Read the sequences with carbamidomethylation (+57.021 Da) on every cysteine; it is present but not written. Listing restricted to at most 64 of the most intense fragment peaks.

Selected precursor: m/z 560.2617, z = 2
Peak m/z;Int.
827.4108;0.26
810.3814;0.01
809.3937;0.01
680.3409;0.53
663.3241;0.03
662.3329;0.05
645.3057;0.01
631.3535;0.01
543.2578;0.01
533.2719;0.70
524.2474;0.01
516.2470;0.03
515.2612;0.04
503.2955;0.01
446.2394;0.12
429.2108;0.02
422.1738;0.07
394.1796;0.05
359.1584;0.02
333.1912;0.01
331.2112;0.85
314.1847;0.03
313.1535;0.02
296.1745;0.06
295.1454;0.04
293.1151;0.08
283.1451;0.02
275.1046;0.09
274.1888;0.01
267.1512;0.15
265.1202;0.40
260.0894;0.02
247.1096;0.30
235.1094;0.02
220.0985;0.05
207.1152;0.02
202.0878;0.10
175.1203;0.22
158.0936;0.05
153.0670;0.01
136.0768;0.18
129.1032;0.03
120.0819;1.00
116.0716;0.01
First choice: EYFFSDGVR
Chance of being right: 0.99
Molecular formula: C52H70N12O16
Explained intensity: 87%
Bond coverage: 7 of 8
Protein's organism: Homo sapiens
Precursor neutral mass: 1118.509 Da
Ion assignments:
175.1203 → y1 +R
274.1888 → y2 +V
331.2112 → y3 +G
446.2394 → y4 +D
533.2719 → y5 +S
680.3409 → y6 +F
827.4108 → y7 +F
293.1151 → b2 +EY
158.0936 → y1-NH3
314.1847 → y3-NH3
429.2108 → y4-NH3
515.2612 → y5-H2O
516.2470 → y5-NH3
662.3329 → y6-H2O
809.3937 → y7-H2O
810.3814 → y7-NH3
275.1046 → b2-H2O
422.1738 → b3-H2O
265.1202 → a2
207.1152 → int. FS-CO
235.1094 → int. FS
260.0894 → int. SDG
267.1512 → int. FF-CO
295.1454 → int. FF
359.1584 → int. SDGV
120.0819 → Imm-F
136.0768 → Imm-Y

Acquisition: The biological material was derived from Homo sapiens. Fragmentation: HCD.